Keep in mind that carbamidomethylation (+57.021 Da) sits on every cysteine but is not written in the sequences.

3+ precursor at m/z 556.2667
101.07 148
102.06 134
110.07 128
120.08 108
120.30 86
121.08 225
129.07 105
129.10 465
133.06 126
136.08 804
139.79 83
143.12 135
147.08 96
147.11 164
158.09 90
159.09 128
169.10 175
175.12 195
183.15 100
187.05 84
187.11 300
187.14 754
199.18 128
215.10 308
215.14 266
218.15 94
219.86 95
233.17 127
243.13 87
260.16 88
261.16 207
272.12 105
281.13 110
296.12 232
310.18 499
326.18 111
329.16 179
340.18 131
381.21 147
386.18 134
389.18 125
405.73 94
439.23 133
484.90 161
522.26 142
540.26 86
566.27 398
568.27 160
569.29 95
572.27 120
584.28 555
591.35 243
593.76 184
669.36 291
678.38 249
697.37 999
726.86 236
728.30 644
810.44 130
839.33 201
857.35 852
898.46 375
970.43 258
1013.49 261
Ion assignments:
175.12 y1
439.23 y3
568.27 y4
728.30 y5
857.35 y6
970.43 y7
329.16 b3
386.18 b4
584.28 b6
697.37 b7
810.44 b8
405.73 b8 2+
158.09 y1-NH3
839.33 y6-H2O
566.27 b6-H2O
340.18 b7-H2O 2+
669.36 a7
187.14 internal-TL-CO
215.14 internal-TL
243.13 internal-IE
102.06 immonium E
136.08 immonium Y
Putative peptide: RGDGPTLIECETYR
Confidence in the match: 0.99
Modifications: only the fixed ones
Precursor mass error: +0.1 ppm
Intensity explained: 51%
Bonds covered: 9 of 13
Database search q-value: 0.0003
Observed mass: 1665.778 Da

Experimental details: The sample was obtained from Physcomitrium patens. Sample details: material: protonema; treatment: high light; time: 1 h; mixed genotypes: wild type background (plastid roGFP2 sensor line) and gr1 knockout. Digestion protease: trypsin. The spectra come from Q Exactive, and fragmentation was by HCD.